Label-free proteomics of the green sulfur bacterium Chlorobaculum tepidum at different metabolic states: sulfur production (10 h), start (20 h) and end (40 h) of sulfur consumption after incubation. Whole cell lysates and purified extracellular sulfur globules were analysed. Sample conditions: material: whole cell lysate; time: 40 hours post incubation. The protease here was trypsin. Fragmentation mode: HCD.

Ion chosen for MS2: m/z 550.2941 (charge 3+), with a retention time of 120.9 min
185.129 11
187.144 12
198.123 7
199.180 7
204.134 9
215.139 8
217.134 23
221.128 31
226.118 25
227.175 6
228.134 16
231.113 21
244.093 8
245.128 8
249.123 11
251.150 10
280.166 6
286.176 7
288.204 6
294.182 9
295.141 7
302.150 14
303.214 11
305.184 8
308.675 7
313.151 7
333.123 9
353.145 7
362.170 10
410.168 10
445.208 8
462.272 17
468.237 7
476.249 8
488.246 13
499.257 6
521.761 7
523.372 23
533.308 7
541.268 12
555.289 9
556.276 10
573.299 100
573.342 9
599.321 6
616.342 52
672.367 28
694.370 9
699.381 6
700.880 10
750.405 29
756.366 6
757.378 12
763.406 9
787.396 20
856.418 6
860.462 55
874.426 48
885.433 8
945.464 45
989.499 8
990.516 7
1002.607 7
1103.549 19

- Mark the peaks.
  221.128 a2, 231.113 b2-H2O, 249.123 b2, 286.176 int. TAL, 302.150 b3-H2O, 303.214 y2, 308.675 y5^2, 599.321 y5-NH3, 616.342 y5, 700.880 y12^2, 763.406 y6, 860.462 y7, 989.499 y8, 1103.549 y9

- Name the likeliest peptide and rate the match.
  FTALLNEPFPTDRK
Match confidence: 0.99
Other contenders: none